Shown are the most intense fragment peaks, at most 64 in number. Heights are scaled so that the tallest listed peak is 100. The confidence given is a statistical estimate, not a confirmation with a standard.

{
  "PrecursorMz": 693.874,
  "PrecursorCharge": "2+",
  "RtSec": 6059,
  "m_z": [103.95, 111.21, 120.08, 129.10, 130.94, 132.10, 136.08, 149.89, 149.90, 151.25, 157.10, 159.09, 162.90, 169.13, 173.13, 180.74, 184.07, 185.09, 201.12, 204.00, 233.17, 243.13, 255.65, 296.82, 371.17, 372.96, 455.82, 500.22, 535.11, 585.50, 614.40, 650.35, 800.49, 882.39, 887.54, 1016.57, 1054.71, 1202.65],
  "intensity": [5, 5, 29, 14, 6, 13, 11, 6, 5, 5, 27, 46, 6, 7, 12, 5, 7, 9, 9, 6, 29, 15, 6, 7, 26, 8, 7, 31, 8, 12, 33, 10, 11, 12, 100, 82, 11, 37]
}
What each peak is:
mz,ion
132.10,y1
614.40,y5
800.49,y7
887.54,y8
1016.57,y9
1202.65,y10
650.35,y11(2+)
185.09,b2
371.17,b3
500.22,b4
157.10,a2
159.09,immonium W
Top candidate: SPWESSVVNRLL
Certainty: very strong, 99%
PTMs: none
Formula: C62H99N17O19
Theoretical neutral mass: 1385.7303 Da
Intensity explained: 63%
Bonds covered: 7 of 11
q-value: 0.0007
From protein: Ensconsin (MAP7, Q14244)
Protein positions: 219-230
Protein's organism: Homo sapiens
Observed mass: 1385.733 Da

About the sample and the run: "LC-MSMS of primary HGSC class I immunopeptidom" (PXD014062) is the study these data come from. Biological source: Homo sapiens. The sample: material: ovarian tumor tissue; clinical group: high-grade serous ovarian carcinoma; extract: MHC class I immunoprecipitated peptides (W6/32). Take into account that no protease digestion was applied to these peptides. Note that the instrument was Q Exactive HF.